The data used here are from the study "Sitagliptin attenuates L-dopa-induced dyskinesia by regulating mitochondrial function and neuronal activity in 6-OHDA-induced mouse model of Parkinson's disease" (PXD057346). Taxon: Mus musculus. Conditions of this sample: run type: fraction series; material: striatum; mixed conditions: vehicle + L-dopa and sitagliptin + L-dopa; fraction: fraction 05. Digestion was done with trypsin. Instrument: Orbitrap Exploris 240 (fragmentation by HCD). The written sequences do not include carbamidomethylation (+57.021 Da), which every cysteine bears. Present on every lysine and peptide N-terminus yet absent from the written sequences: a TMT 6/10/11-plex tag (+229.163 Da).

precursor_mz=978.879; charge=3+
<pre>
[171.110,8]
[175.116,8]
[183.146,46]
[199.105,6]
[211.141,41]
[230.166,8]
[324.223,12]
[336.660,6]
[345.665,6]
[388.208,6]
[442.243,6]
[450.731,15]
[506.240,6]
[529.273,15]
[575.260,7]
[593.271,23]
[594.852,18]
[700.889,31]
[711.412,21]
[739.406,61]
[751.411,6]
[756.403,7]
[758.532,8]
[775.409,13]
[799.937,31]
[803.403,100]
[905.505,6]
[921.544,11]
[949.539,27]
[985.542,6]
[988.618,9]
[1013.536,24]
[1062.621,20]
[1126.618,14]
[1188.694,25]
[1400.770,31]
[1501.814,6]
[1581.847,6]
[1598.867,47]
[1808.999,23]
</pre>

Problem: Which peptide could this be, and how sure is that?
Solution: M[Oxidation]ESPIPILPLPTPDAETEKLIR
Probability: 99%

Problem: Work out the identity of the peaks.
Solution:
y1: 175.12
y4: 758.53
y6: 988.62
y8: 1188.69
y8^2: 594.85
y10: 1400.77
y10^2: 700.89
y11: 1501.81
y11^2: 751.41
y12: 1598.87
y12^2: 799.94
y14: 1809.00
b2: 506.24
b3: 593.27
b5: 803.40
b7: 1013.54
b8: 1126.62
y12-NH3: 1581.85
b2-CH4SO: 442.24
b3-CH4SO: 529.27
b3-H2O: 575.26
b5-CH4SO: 739.41
b7-CH4SO: 949.54
b8-CH4SO: 1062.62
a5: 775.41
a7: 985.54
internal-PT-CO: 171.11
internal-PI-CO: 183.15
internal-PT: 199.11
internal-PI: 211.14
internal-IPI: 324.22
cleaved tag: 230.17

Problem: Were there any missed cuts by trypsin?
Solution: Count: 1. Location: after K19.

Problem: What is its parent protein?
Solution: Septin-5 (Septin5, Q9Z2Q6), residues 325 to 346; it is shared, with other genes numbering 1.

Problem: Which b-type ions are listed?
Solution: b2, b3, b5, b7 and b8.